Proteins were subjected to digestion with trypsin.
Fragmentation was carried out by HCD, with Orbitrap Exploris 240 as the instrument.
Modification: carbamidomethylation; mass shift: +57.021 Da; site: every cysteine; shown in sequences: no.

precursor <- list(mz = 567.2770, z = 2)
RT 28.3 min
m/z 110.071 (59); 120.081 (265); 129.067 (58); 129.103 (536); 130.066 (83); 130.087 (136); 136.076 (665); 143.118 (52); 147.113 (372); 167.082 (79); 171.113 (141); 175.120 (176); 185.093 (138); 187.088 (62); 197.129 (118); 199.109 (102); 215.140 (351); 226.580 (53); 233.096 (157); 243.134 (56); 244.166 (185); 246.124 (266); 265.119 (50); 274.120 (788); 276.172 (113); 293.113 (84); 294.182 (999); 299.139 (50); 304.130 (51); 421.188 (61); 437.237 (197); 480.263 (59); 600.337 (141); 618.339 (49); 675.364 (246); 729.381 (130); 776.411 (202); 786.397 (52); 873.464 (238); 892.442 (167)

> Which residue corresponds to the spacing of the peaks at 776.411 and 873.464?
Between the peaks lies a gap of 97.053, matching proline (P), for which the residue mass is 97.053.

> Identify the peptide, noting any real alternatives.
EMPTGGAAIMR (confidence 0.99)

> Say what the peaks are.
175.120 -> y1; 233.096 -> a2; 437.237 -> y9^2; 618.339 -> y6; 675.364 -> y7; 776.411 -> y8; 873.464 -> y9

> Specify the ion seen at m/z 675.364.
m/z: 675.364 | Ion: y7 | Description: the last 7 residues (GGAAIMR), charge 1+

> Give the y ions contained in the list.
y1, y6, y7, y8 and y9.

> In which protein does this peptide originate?
Photosystem I reaction center subunit II-1, chloroplastic (psaD1, Q9S7H1), residues 111 to 121 (not unique: other genes encoding it, 2).

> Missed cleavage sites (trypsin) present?
No.